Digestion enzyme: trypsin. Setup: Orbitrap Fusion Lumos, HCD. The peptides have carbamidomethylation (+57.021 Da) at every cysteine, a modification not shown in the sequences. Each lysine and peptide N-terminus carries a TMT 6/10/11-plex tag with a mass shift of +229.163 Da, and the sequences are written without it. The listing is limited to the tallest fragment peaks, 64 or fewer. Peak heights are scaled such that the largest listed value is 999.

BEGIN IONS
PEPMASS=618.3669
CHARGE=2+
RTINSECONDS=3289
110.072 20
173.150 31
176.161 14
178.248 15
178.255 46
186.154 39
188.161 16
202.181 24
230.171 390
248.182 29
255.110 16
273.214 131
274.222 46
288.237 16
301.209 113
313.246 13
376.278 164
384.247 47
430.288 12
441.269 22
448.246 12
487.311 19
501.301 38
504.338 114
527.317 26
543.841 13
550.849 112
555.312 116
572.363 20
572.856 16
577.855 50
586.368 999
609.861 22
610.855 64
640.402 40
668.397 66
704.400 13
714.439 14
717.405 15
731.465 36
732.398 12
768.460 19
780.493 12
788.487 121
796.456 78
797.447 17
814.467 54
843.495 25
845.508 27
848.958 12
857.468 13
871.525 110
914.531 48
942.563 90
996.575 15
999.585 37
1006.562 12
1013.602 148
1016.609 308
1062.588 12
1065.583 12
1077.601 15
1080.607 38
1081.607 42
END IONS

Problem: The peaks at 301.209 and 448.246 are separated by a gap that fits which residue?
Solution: The separation is 147.037, consistent with methionine (M) with oxidation at residue mass 147.035.

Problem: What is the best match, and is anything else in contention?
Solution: AM(ox)GNIQK
Reliability: 99%
Lower-ranked matches: none close

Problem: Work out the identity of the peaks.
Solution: 376.278 [y1+] | 504.338 [y2+] | 731.465 [y4+] | 788.487 [y5+] | 301.209 [b1+] | 448.246 [b2+] | 732.398 [b5+] | 487.311 [y2-NH3+] | 714.439 [y4-NH3+] | 871.525 [y6-CH4SO+] | 384.247 [b2-CH4SO+] | 441.269 [b3-CH4SO+] | 555.312 [b4-CH4SO+] | 668.397 [b5-CH4SO+] | 796.456 [b6-CH4SO+] | 273.214 [a1+] | 704.400 [a5+] | 586.368 [prec-CH4SO++] | 230.171 [whole tag]

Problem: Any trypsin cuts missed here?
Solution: Zero missed sites.

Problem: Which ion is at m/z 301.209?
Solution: m/z 301.209 corresponds to b1+, i.e. the first residue (A), charge 1+.

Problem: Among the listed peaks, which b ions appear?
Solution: b1, b2 and b5.